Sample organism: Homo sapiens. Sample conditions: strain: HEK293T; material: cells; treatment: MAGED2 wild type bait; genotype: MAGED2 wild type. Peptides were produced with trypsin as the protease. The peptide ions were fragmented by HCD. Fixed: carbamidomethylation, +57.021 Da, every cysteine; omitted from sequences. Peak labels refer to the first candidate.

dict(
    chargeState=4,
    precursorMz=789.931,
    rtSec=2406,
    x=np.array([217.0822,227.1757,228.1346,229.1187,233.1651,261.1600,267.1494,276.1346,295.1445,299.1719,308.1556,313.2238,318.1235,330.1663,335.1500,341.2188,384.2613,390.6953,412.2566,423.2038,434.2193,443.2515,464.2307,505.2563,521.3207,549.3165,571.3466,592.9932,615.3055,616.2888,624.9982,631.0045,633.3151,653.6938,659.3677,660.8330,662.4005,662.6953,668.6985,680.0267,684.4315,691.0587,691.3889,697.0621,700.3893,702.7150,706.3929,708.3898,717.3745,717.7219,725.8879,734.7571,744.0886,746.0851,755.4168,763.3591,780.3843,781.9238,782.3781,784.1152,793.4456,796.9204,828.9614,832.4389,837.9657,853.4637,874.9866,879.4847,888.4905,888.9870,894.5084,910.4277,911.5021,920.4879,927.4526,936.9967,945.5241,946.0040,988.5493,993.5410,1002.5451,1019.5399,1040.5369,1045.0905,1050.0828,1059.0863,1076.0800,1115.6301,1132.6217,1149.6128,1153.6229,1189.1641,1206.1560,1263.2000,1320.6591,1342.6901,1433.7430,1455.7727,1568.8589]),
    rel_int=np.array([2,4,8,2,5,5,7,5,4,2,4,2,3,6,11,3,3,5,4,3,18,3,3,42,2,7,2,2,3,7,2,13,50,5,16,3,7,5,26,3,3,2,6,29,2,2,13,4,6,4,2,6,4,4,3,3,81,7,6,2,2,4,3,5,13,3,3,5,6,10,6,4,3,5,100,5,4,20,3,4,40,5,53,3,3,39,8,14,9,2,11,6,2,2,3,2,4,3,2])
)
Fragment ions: 335.1500 y2 | 434.2193 y3 | 505.2563 y4 | 633.3151 y5 | 780.3843 y6 | 390.6953 y6(2+) | 927.4526 y7 | 464.2307 y7(2+) | 1040.5369 y8 | 1153.6229 y9 | 832.4389 y20(3+) | 228.1346 b3 | 341.2188 b4 | 412.2566 b5 | 549.3165 b6 | 662.4005 b7 | 920.4879 b9 | 1320.6591 b12 | 660.8330 b12(2+) | 1433.7430 b13 | 717.3745 b13(2+) | 837.9657 b15(2+) | 888.4905 b16(2+) | 946.0040 b17(2+) | 631.0045 b17(3+) | 1002.5451 b18(2+) | 668.6985 b18(3+) | 1059.0863 b19(2+) | 706.3929 b19(3+) | 1115.6301 b20(2+) | 744.0886 b20(3+) | 1189.1641 b21(2+) | 318.1235 y2-17 | 616.2888 y5-17 | 763.3591 y6-17 | 910.4277 y7-17 | 828.9614 b15-18(2+) | 879.4847 b16-18(2+) | 936.9967 b17-18(2+) | 993.5410 b18-18(2+) | 1050.0828 b19-18(2+) | 313.2238 a4 | 384.2613 a5 | 521.3207 a6 | 217.0822 internal-TD | 227.1757 internal-II | 229.1187 internal-DL | 233.1651 internal-IF-28 | 261.1600 internal-IF | 267.1494 internal-FF-28 | 276.1346 internal-FQ | 295.1445 internal-FF | 299.1719 internal-QAV | 330.1663 internal-ITD | 423.2038 internal-FFQ | 443.2515 internal-ITDI | 888.9870 b16(2+) M+1
ID: AGVLAHLEEERDLKITDIIIFFQAVCR [99%]
Modifications: only the fixed ones | Theoretical neutral mass: 3155.6801 Da | Intensity explained: 79% | From protein: Myosin-10 (MYH10, P35580) | Residues: 772-798 | Protein's organism: Homo sapiens